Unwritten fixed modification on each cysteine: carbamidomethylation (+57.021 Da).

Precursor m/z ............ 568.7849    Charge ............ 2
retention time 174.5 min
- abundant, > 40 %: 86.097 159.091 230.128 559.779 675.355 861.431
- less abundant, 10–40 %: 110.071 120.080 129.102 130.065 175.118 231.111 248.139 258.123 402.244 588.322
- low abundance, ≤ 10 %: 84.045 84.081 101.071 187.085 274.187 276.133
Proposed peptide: QFWSWQVR (confidence 99%)
Intensity explained: 71%; Bonds covered: 6 of 7; Protein match: Probable malate:quinone oxidoreductase 2 (mqo2, Q88NF9); Protein positions: 96-103; Neutral mass: 1135.555 Da; Order taken from the database: Q1-F2
Fragment ions: 84.045 = imm. Q-NH3; 101.071 = a1; 120.080 = imm. F; 159.091 = imm. W; 175.118 = y1; 248.139 = a2; 258.123 = b2-H2O; 274.187 = y2; 276.133 = b2; 402.244 = y3; 559.779 = precursor-H2O^2; 588.322 = y4; 675.355 = y5; 861.431 = y6

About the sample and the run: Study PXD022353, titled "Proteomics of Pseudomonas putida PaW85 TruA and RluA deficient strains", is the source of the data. Sampled organism(s): Pseudomonas putida KT2440. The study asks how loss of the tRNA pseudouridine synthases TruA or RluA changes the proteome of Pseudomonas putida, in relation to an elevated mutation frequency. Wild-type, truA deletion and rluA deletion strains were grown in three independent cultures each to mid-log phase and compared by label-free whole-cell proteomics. The sample: strain: PaW85 (KT2440 isogenic); material: whole cells; genotype: truA deletion; medium: M9 glucose + casamino acids; time: mid-log phase. Digested with trypsin. Tandem mass spectra were obtained on LTQ Orbitrap XL.